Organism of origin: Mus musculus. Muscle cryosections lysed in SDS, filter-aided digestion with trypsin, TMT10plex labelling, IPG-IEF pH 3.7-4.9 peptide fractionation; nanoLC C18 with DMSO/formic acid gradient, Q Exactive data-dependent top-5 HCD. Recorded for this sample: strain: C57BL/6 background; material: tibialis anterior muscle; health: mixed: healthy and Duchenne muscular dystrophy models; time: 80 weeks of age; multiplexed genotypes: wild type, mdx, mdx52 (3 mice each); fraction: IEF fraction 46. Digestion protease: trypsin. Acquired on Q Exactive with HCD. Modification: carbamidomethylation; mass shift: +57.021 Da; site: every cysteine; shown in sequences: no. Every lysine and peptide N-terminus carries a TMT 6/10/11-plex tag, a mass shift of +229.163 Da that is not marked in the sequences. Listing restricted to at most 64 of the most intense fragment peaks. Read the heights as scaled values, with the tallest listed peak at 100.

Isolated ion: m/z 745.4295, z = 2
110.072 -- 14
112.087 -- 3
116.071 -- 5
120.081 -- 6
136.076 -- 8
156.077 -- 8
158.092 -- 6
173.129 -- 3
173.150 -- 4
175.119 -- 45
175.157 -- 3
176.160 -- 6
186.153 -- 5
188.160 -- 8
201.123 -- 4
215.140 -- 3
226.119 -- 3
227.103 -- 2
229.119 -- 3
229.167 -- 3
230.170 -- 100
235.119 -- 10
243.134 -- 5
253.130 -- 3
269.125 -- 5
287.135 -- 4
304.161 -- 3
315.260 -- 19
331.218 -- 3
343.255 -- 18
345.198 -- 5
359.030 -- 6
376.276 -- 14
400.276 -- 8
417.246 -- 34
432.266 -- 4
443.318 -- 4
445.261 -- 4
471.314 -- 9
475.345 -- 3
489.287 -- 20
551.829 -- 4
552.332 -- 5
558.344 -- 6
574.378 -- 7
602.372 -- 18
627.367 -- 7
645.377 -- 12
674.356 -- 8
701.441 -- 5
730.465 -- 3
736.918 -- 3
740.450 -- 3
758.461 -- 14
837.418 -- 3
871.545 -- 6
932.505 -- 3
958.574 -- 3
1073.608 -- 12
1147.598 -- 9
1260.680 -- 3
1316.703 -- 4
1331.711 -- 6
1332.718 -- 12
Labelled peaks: y1+ at 175.119, y2+ at 304.161, y3+ at 417.246, y8+ at 932.505, y11+ at 1147.598, b1+ at 343.255, b2+ at 400.276, b3+ at 471.314, b4+ at 558.344, b5+ at 645.377, b6+ at 758.461, b7+ at 871.545, b8+ at 958.574, b9+ at 1073.608, y1-NH3+ at 158.092, y2-NH3+ at 287.135, b5-H2O+ at 627.367, b6-H2O+ at 740.450, a1+ at 315.260, a3+ at 443.318, a6+ at 730.465, p-NH3++ at 736.918, Imm-R-NH3 at 112.087, whole tag at 230.170
Peptide call: IGASSLLSDIER (99%)
Formula: C61[13C]4H113N16[15N]O22; Calculated monoisotopic mass: 1488.8351 Da; Precursor error: +6.3 ppm; Matched intensity: 58%; Protein match: Deoxyribose-phosphate aldolase (Dera, Q91YP3); Residues: 288-299; Species: Mus musculus; Neutral mass: 1488.844 Da